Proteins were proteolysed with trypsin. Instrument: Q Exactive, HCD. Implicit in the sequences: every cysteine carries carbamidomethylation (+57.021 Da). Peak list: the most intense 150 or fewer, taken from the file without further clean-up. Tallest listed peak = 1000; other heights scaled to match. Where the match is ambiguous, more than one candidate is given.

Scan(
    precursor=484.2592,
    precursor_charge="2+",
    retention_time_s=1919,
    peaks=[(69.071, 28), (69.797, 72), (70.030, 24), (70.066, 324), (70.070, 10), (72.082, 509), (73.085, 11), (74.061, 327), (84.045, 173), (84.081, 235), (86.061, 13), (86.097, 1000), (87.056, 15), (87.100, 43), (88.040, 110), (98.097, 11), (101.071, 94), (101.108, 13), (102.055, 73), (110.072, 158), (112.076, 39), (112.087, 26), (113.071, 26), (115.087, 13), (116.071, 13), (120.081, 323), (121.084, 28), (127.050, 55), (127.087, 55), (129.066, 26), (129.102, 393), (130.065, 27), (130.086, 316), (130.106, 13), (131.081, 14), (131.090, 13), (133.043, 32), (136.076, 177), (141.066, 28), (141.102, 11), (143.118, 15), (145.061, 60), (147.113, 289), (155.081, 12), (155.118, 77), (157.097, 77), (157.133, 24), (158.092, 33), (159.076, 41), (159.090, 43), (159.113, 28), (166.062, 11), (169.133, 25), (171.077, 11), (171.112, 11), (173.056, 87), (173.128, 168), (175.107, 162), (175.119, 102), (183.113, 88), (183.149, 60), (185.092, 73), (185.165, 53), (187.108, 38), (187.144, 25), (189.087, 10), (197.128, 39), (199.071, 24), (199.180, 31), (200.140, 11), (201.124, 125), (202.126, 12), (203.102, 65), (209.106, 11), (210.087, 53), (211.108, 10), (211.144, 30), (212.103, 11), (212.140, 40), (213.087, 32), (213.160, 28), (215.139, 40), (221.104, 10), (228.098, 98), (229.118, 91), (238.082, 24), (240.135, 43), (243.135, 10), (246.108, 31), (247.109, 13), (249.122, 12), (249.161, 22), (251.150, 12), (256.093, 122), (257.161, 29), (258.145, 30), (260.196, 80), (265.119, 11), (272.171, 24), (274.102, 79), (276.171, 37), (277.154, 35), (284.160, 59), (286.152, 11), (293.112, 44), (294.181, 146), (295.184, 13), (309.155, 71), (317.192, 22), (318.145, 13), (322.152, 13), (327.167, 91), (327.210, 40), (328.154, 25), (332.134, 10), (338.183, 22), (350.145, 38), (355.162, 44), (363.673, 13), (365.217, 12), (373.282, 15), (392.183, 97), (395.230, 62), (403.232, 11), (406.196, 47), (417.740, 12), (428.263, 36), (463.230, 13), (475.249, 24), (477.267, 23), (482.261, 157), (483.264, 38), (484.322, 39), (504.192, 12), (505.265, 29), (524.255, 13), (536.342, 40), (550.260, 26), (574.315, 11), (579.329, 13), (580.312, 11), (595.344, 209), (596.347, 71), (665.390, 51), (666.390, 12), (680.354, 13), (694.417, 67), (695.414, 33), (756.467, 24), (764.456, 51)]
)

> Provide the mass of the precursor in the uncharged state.
(m/z − 1.00728) × 2 = 966.504 Da.

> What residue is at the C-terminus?
That is lysine (K).

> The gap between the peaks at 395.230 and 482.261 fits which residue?
The residue matching the gap of 87.031 is serine (S), residue mass 87.032.

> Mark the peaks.
y1+ +K = 147.11, y2+ +F = 294.18, y3+ +T = 395.23, y4+ +S = 482.26, y5+ +I = 595.34, y6+ +V = 694.42, b2+ +DG = 173.06, b3+ +T = 274.10, y1-H2O+ = 129.10, y1-NH3+ = 130.09, y2-H2O+ = 276.17, y2-NH3+ = 277.15, y8-H2O++ = 417.74, b3-H2O+ = 256.09, b4-H2O+ = 355.16, a1+ = 88.04, a2+ = 145.06, a3+ = 246.11, p-H2O++ = 475.25, int GT-CO = 131.08, int GT-H2O = 141.07, int GT = 159.08, int ST-H2O = 171.08, int TV-CO = 173.13, int TV-H2O = 183.11, int VI-CO = 185.17, int ST = 189.09, int TV = 201.12, int VI = 213.16, int GTV-H2O = 240.14, int TF = 249.12, int GTV = 258.15, imm. V = 72.08, imm. T = 74.06, imm. K-NH3 = 84.08, imm. L/I = 86.10, imm. K = 101.11, imm. F = 120.08, imm. V 13C = 73.09, imm. L/I 13C = 87.10, imm. F 13C = 121.08, y1-H2O+ 13C = 130.11, y1-NH3+ 13C = 131.09, int TV 13C = 202.13, y2+ 13C = 295.18, y4+ 13C = 483.26, y5+ 13C = 596.35, y6+ 13C = 695.41

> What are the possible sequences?
DGTVISTFK
Conf.: 99%
Likely co-fragmented peptide: TTVEYLIK (2+, m/z 483.78): b2+ = 203.10, y2+ = 260.20, y3+ = 373.28, y4+ = 536.34, y5+ = 665.39, y6+ = 764.46